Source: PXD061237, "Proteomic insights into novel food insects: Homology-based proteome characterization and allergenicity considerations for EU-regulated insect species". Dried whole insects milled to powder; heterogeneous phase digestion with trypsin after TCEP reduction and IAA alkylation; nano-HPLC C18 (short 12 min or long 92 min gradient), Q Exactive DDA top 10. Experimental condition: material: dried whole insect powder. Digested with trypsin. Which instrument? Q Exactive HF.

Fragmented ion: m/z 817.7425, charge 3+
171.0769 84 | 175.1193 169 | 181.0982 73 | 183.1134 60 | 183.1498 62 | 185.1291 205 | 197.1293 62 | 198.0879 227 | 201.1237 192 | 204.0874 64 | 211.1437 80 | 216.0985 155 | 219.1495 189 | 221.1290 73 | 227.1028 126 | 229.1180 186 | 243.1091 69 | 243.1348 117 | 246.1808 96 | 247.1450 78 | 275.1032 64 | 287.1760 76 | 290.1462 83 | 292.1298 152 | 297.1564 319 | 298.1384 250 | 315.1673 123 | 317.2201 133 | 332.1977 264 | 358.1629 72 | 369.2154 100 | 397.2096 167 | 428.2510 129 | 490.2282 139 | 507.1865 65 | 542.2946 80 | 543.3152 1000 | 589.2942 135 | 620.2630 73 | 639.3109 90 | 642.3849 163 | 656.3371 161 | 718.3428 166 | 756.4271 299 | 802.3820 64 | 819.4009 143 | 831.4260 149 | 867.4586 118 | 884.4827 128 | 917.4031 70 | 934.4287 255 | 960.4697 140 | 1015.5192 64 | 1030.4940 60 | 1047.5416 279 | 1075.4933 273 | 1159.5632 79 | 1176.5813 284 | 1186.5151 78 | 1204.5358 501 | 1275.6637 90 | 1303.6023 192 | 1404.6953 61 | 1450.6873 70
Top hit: (+57.02)-ASVLNNYDLEVEYQNVPEAVK [likely, 70%]; or anything else [long shot, 30%]
Peaks accounted for: y5 at 543.3152, b3-H2O at 297.1564, y7 at 756.4271, y9 at 1047.5416, b8 at 934.4287, internal-PEA at 298.1384, b2-H2O at 198.0879, internal-DL-CO at 201.1237, internal-DL at 229.1180, internal-VPEA at 397.2096, y6 at 642.3849, b6 at 656.3371, b2 at 216.0985, internal-YQ at 292.1298, b7 at 819.4009, y3 at 317.2201, b4 at 428.2510, y8 at 884.4827, internal-PE at 227.1028, b3 at 315.1673, y8-NH3 at 867.4586, internal-LE at 243.1348, y2 at 246.1808, b6-NH3 at 639.3109, y11 at 1275.6637, b5 at 542.2946, y10-NH3 at 1159.5632, internal-DLE at 358.1629, b8-NH3 at 917.4031, internal-QN at 243.1091, internal-NNYD at 507.1865, b7-NH3 at 802.3820, internal-VP at 197.1293, y12 at 1404.6953, b9-NH3 at 1030.4940